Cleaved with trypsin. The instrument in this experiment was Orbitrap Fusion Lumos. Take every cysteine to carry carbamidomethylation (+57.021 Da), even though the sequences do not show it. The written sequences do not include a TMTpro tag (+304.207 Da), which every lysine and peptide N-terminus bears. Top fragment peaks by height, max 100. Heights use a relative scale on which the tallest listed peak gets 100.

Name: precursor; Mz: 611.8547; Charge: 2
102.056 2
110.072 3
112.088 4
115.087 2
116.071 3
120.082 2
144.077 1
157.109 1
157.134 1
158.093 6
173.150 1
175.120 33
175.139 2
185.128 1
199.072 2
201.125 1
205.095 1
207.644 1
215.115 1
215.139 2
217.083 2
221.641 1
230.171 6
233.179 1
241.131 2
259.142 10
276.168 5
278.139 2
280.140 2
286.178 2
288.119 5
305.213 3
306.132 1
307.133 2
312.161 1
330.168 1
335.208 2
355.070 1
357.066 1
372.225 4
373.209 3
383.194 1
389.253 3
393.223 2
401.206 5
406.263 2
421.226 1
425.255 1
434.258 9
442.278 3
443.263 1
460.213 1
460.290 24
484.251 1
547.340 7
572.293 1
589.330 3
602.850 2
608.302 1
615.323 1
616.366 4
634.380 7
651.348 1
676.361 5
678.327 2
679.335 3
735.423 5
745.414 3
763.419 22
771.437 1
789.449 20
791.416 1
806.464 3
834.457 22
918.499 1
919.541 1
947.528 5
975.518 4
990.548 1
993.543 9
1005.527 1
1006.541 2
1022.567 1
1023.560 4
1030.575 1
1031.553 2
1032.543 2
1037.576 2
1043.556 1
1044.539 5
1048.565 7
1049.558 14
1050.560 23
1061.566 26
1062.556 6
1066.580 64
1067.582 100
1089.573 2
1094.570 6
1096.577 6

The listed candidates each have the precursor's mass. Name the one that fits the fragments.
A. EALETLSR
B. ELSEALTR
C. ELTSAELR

It's B: ELSEALTR.

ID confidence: high, 99%
Fragment assignments:
- E immonium, 102.056
- R-NH3 immonium, 112.088
- y1-H2O, 157.109
- y1-NH3, 158.093
- y1, 175.120
- y4-H2O^2, 221.641
- y2-NH3, 259.142
- y2, 276.168
- ALT internal, 286.178
- SEA internal, 288.119
- tag ion, 305.213
- LSE internal, 330.168
- y3-NH3, 372.225
- y3, 389.253
- LSEA internal, 401.206
- a1, 406.263
- b1, 434.258
- y4-H2O, 442.278
- y4-NH3, 443.263
- y4, 460.290
- b2, 547.340
- y5, 589.330
- precursor-H2O^2, 602.850
- b3-H2O, 616.366
- b3, 634.380
- y6, 676.361
- a4, 735.423
- b4-H2O, 745.414
- b4, 763.419
- y7-H2O, 771.437
- y7, 789.449
- a5, 806.464
- b5, 834.457
- b7-H2O, 1030.575